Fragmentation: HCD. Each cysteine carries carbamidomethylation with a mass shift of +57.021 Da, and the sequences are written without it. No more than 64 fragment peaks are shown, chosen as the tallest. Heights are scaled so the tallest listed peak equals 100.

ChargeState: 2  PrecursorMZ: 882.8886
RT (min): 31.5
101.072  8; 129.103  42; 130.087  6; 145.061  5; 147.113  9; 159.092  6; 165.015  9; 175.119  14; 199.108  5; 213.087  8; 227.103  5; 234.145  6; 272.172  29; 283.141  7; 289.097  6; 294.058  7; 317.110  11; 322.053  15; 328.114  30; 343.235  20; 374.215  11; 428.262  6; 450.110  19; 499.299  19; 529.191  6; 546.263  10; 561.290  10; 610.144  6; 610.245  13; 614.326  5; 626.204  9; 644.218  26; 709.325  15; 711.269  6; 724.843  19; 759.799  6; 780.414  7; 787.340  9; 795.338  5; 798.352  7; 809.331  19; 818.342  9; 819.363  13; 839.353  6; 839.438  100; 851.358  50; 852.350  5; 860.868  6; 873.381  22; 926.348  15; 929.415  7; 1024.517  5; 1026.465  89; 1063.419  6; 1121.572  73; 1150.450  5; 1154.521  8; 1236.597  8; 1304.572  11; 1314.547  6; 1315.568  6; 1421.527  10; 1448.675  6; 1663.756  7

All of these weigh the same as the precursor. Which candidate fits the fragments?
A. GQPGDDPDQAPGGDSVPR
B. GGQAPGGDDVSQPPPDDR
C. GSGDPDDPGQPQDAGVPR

C. Matched b and y ion counts: 3 for A, 1 for B and 17 for C.

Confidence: probable, 90%
Peak annotations: 175.119 (y1); 272.172 (y2); 428.262 (y4); 499.299 (y5); 614.326 (y6); 839.438 (y8); 1024.517 (y10); 1121.572 (y11); 561.290 (y11^2+); 1236.597 (y12); 1448.675 (y14); 724.843 (y14^2+); 145.061 (b2); 317.110 (b4); 529.191 (b6); 644.218 (b7); 926.348 (b10); 626.204 (b7-H2O); 283.141 (internal PGQ); 328.114 (internal DPD); 610.245 (internal PDDPGQ); 101.072 (immonium Q)